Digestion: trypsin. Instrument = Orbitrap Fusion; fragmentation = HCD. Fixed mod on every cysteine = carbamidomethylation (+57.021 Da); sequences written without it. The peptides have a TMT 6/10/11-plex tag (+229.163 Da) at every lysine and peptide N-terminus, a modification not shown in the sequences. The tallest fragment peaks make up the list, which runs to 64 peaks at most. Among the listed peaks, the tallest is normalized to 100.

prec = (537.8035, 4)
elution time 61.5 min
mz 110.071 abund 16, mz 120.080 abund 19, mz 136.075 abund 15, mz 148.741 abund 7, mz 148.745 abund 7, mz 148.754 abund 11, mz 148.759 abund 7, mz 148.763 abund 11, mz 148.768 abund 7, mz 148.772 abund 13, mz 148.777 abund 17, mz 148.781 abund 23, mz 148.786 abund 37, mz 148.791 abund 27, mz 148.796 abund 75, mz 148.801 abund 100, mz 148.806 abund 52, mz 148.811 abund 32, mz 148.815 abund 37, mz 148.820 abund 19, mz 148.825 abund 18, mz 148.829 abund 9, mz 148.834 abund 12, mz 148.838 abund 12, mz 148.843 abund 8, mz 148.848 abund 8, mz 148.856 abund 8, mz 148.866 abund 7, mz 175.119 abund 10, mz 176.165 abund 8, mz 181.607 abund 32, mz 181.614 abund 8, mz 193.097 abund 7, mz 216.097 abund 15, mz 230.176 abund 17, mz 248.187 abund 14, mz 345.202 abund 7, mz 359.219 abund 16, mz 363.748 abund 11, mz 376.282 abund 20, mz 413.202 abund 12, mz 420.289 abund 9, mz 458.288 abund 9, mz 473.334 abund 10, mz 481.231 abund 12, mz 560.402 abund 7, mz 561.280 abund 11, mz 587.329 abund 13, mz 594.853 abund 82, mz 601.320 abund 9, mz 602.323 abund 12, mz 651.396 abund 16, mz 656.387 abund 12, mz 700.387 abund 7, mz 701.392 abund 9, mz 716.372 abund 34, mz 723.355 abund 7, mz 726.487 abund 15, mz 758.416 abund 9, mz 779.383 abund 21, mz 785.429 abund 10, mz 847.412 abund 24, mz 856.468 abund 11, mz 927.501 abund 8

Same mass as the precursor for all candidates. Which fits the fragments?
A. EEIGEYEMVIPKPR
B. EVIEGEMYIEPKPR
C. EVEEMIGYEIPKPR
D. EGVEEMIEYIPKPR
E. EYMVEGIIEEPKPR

Answer C: EVEEMIGYEIPKPR. How many b and y ions match? 5 for A, 5 for B, 11 for C, 5 for D and 4 for E.

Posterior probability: 0.99
Matched peaks:
m/z 136.075: immonium Y
m/z 175.119: y1
m/z 359.219: b1
m/z 363.748: y4^2+
m/z 420.289: y5^2+
m/z 458.288: b2
m/z 587.329: b3
m/z 594.853: y8^2+
m/z 651.396: y9^2+
m/z 716.372: b4
m/z 726.487: y4
m/z 847.412: b5